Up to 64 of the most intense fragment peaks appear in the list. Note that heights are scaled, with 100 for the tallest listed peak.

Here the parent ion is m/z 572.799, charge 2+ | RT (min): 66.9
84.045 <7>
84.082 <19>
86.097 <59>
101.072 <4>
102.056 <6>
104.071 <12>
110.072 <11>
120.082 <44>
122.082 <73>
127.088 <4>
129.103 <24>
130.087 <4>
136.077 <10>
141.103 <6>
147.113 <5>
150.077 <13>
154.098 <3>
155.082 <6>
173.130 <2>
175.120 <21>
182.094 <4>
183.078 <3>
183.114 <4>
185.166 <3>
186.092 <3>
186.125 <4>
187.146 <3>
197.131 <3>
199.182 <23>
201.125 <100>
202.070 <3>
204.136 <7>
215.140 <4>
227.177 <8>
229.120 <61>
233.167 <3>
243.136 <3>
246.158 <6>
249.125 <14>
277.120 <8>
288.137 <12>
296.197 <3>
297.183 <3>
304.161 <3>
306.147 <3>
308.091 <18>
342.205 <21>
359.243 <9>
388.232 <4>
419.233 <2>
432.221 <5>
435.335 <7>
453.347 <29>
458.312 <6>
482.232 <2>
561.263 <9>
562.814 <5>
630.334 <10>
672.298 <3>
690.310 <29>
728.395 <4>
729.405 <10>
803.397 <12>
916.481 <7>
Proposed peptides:
1. DILIEEQER - confident, 99%
Mods: none | Elemental formula: C48H81N13O19 | Theoretical neutral mass: 1143.5772 Da | Intensity explained: 47% | Bonds covered: 7 of 8 | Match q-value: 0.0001 | Measured neutral mass: 1143.583 Da | Order taken from the database: D1-I2
Fragment assignments:
175.120 y1
304.161 y2
432.221 y3
561.263 y4
690.310 y5
803.397 y6
916.481 y7
229.120 b2
342.205 b3
672.298 y5-H2O
201.125 a2
199.182 IL-CO internal
215.140 IE-CO internal
227.177 IL internal
243.136 IE internal
84.045 imm(E-H2O)
86.097 imm(L/I)
101.072 imm(Q)
102.056 imm(E)

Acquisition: Species in the dataset: Ixodes scapularis and Oryctolagus cuniculus. Sample conditions: extract: urea protein extract, trypsin digest. Proteolytic enzyme: trypsin. MS/MS acquired on Q Exactive HF.